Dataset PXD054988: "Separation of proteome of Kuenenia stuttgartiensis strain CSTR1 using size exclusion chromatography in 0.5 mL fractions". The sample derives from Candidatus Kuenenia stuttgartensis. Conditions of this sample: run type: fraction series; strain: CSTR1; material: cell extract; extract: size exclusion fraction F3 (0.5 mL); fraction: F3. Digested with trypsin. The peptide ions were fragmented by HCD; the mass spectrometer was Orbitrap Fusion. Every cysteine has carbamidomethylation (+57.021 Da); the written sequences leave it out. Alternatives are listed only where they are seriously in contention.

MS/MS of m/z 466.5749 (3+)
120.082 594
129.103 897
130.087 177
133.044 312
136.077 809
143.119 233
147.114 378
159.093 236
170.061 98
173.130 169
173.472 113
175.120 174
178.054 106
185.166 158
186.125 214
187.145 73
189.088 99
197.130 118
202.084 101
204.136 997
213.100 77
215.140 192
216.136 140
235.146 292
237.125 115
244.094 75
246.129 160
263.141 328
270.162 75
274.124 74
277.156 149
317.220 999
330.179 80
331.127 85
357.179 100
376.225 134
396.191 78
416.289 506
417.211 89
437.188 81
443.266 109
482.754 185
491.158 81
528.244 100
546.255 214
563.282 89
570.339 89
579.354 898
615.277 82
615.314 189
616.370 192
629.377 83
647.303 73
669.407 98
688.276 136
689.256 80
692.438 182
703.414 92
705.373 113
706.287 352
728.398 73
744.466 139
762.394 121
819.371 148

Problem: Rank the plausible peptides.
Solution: SKNSECIYVIGK
P(correct): 99%

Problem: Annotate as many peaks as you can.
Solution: y3 317.220, y2 204.136, y5 579.354, y1-H2O 129.103, imm. Y 136.077, y4 416.289, y1 147.114, b6 706.287, int. YV 263.141, imm. C(cam) 133.044, int. YV-CO 235.146, b5 546.255, y2-H2O 186.125, y6 692.438, y1-NH3 130.087, int. CI-CO 246.129, int. IY 277.156, b7 819.371, b2 216.136, b6-H2O 688.276, int. IYV 376.225, int. NS 202.084, b5-H2O 528.244, b4 417.211, int. NSE 331.127, int. CIY 437.188, int. NSEC 491.158, b3 330.179, b6-NH3 689.256, int. CI 274.124

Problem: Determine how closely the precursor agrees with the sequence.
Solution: The deviation from the calculated m/z of 466.5746 is +0.6 ppm.

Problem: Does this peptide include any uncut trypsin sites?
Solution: Yes; the enzyme missed 1, after K2.

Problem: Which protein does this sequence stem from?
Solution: DUF4340 domain-containing protein (KsCSTR_20450, Q1Q2S8, Kuenenia stuttgartiensis), residues 739 to 750; number of other genes with the same peptide: 1.